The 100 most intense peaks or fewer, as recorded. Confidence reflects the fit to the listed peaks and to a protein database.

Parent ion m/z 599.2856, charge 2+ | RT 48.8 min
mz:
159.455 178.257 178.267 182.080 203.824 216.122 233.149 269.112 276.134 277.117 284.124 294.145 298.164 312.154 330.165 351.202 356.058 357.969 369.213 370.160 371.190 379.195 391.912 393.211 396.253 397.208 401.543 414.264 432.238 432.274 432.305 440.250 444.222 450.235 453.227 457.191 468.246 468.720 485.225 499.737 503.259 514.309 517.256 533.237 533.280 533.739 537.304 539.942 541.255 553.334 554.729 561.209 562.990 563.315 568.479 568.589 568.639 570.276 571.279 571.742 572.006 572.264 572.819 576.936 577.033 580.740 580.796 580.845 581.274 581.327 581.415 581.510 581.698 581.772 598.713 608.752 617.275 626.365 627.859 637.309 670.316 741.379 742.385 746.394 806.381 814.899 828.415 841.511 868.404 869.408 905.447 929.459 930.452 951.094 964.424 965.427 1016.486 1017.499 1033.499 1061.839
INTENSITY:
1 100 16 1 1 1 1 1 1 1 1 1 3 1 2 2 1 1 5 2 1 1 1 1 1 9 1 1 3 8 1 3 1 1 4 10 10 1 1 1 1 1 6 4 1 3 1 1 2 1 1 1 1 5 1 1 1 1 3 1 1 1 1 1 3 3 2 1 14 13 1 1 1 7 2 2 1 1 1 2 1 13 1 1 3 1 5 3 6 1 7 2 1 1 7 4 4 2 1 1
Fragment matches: 182.08 [y1 +Y], 269.11 [y2 +S], 370.16 [y3 +T], 457.19 [y4 +S], 570.28 [y5 +L], 868.40 [y8 +PNS], 330.17 [b3 +EVT], 541.26 [b5 +PN], 741.38 [b7 +SL], 828.42 [b8 +S], 929.46 [b9 +T], 1016.49 [b10 +S], 312.15 [b3-H2O], 742.39 [b7 M+1], 869.41 [y8 M+1]
Proposed sequence: EVTPNSLSTSY [99%]
Formula: C51H80N12O21
Theoretical neutral mass: 1196.5561 Da
Protein: Ankyrin repeat and KH domain-containing protein 1 (ANKHD1, Q8IWZ3)
Residues: 1651-1661
Organism: Homo sapiens
Residues the ladder does not order: E1-T3, P4-N5

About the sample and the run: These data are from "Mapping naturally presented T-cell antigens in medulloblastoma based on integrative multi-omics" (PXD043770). This sample is of Homo sapiens origin. Sample conditions: material: brain tumor tissue; clinical group: medulloblastoma; extract: HLA class I immunoprecipitation (W6/32). Digestion enzyme: none used. Acquisition: CID on Orbitrap Fusion Lumos.